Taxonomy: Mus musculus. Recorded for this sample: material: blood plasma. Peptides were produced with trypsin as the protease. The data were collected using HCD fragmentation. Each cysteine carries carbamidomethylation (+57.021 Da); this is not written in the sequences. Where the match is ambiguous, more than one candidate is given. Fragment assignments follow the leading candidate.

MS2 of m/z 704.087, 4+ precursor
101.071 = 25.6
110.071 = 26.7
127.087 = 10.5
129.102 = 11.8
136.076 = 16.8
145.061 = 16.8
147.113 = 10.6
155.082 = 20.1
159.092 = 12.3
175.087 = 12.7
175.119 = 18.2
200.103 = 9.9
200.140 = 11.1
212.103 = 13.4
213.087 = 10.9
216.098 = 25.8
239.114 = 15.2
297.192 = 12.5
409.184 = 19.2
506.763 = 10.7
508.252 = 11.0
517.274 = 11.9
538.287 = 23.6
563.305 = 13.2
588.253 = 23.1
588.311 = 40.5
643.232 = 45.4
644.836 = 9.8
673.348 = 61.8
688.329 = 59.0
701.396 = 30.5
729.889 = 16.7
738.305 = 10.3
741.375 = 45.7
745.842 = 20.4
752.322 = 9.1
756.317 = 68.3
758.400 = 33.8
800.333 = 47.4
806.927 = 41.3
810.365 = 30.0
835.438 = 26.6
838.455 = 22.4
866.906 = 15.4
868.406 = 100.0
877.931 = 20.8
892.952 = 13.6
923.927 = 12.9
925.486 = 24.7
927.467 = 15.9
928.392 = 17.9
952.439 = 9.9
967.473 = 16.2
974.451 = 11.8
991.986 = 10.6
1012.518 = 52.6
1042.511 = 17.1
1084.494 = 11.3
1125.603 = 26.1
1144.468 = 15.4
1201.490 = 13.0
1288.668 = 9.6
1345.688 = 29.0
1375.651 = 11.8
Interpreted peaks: {"imm. Q": 101.071, "imm. H": 110.071, "GP-CO internal": 127.087, "imm. Y": 136.076, "GP internal": 155.082, "imm. W": 159.092, "y1": 175.119, "GPG internal": 212.103, "DP internal": 213.087, "y9++": 506.763, "y4": 517.274, "y15+++": 538.287, "y10++": 563.305, "b4": 588.253, "y5": 588.311, "y11++": 644.836, "y12++": 673.348, "y6": 701.396, "y13++": 729.889, "y14++": 758.400, "b6": 800.333, "y15++": 806.927, "y16++": 835.438, "y7": 838.455, "y17++": 892.952, "y8": 925.486, "b7": 928.392, "y9": 1012.518, "y10": 1125.603, "b9": 1144.468, "b10": 1201.490, "y11": 1288.668, "y12": 1345.688}
Leading candidate: NW(+15.99)RDPDQTDGPGLGYLSSHIANVER, fair
Precursor neutral mass: 2812.319 Da